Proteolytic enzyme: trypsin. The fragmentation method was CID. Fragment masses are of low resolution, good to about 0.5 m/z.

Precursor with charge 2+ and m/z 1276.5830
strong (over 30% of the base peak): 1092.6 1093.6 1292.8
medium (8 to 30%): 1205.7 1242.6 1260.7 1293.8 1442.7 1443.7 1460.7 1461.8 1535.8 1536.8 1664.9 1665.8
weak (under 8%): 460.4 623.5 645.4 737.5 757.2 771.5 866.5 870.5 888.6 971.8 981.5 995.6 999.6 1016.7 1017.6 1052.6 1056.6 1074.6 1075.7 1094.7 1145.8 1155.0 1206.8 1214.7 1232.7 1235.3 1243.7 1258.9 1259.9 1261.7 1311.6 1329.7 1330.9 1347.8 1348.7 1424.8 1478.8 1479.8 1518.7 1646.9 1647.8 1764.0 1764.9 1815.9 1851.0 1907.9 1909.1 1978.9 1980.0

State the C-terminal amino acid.
Arginine, R.

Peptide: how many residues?
The peptide is 23 residues long.

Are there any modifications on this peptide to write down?
No, nothing to report.

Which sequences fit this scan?
1) MLEEAAGSVEGWSLPEENYEGVR, secure, 99%

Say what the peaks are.
- y9, 1092.6
- y9 M+1, 1093.6
- y11, 1292.8
- y10, 1205.7
- y11 M+1, 1293.8
- b14-H2O, 1442.7
- y14, 1664.9
- b14, 1460.7
- y13 M+1, 1536.8
- y13, 1535.8
- b12, 1260.7
- y14 M+1, 1665.8
- b14-H2O M+1, 1443.7
- b12-H2O, 1242.6
- y10 M+1, 1206.8
- y12, 1478.8
- b10, 1017.6
- y17, 1907.9
- b12 M+1, 1261.7
- y17 M+1, 1909.1
- b12-H2O M+1, 1243.7
- b9-H2O, 870.5
- b13-H2O, 1329.7
- y6, 737.5
- b13, 1347.8
- y7, 866.5
- y15 M+1, 1764.9
- y15, 1764.0
- y12 M+1, 1479.8
- b10-H2O, 999.6
- b9, 888.6
- y18, 1978.9
- a12, 1232.7
- y5, 623.5
- b6, 645.4
- y18 M+1, 1980.0
- b11-H2O, 1056.6
- y4, 460.4
- b8-H2O, 771.5
- b13 M+1, 1348.7
- y13-NH3, 1518.7
- b17, 1815.9
- y8, 995.6
- y14-H2O, 1646.9
- y16, 1851.0
- b13-H2O M+1, 1330.9

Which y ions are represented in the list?
y4, y5, y6, y7, y8, y9, y10, y11, y12, y13, y14, y15, y16, y17 and y18.

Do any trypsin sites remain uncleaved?
Zero missed sites.